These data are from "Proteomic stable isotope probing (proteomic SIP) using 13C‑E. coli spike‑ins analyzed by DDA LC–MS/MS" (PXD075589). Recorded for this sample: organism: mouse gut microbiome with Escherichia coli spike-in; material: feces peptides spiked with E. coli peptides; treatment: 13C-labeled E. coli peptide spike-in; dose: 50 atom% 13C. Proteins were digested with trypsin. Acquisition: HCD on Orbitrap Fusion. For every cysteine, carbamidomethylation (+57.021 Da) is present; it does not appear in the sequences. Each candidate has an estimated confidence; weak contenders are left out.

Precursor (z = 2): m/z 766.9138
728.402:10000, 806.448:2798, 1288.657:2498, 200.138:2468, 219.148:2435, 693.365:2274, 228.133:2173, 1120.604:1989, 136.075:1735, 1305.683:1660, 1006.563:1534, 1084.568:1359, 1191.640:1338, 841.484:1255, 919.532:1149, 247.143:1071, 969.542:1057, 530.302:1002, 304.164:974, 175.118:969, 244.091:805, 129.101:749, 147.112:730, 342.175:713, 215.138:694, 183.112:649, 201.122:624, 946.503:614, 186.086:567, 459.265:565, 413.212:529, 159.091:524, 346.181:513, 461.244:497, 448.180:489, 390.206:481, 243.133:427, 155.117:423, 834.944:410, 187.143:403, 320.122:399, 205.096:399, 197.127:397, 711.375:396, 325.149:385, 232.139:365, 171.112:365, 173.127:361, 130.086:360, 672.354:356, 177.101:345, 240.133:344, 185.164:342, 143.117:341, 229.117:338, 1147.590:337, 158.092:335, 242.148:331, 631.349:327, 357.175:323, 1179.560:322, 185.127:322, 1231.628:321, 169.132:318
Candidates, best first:
1. NLNANSIIYALNGR	near certain, 99%
Theoretical neutral mass: 1531.8107 Da; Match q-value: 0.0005; Observed mass: 1531.813 Da; Termini: one end was not made by the enzyme; Residues the ladder does not order: N1-L2
Assignments:
mz,ion
136.075,imm Y
158.092,y1-NH3+
173.127,internal SI-CO
175.118,y1+
183.112,internal SI-H2O
185.127,internal AL
186.086,internal NA
200.138,a2+
201.122,internal SI
228.133,b2+
232.139,y2+
325.149,b3-NH3+
342.175,b3+
346.181,y3+
413.212,b4+
459.265,y4+
530.302,y5+
693.365,y6+
806.448,y7+
919.532,y8+
1006.563,y9+
1120.604,y10+
1191.640,y11+
1288.657,y12-NH3+
1305.683,y12+